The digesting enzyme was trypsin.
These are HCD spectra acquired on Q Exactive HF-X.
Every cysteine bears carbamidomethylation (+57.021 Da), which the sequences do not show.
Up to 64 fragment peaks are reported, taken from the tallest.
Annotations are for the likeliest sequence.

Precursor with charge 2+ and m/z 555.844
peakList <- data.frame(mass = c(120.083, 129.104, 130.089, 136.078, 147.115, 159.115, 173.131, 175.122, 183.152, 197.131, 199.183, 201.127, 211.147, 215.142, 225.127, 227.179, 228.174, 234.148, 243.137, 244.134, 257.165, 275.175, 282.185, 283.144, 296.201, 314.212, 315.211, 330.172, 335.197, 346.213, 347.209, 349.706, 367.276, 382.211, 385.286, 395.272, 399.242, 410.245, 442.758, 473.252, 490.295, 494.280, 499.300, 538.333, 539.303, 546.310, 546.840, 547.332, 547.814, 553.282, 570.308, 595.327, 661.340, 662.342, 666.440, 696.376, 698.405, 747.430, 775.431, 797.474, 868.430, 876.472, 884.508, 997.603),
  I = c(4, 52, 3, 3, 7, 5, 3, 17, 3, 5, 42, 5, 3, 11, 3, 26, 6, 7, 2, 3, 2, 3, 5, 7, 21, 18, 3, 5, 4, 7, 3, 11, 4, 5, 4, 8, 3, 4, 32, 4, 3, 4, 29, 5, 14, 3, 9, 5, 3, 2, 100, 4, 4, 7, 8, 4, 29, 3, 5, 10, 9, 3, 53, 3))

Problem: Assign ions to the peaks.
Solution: y1 (175.12), y5 (473.25), y6 (570.31), y7 (698.41), y7^2 (349.71), y8 (797.47), y8^2 (399.24), y9 (884.51), y9^2 (442.76), y10 (997.60), y10^2 (499.30), b2 (227.18), b3 (314.21), y6-NH3 (553.28), y10-H2O^2 (490.30), b3-H2O (296.20), b4-H2O (395.27), a2 (199.18), p-H2O^2 (546.84), p-NH3^2 (547.33), internal LS-CO (173.13), internal LS (201.13), internal VK (228.17)

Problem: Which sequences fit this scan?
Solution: ILSVKPGSGPR (confidence 99%)

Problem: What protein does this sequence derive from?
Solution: 6-phosphogluconolactonase (CNY62_03830, A0A1D2L2R4, Brochothrix thermosphacta), residues 185 to 195; the same sequence is also encoded elsewhere (other genes: 1).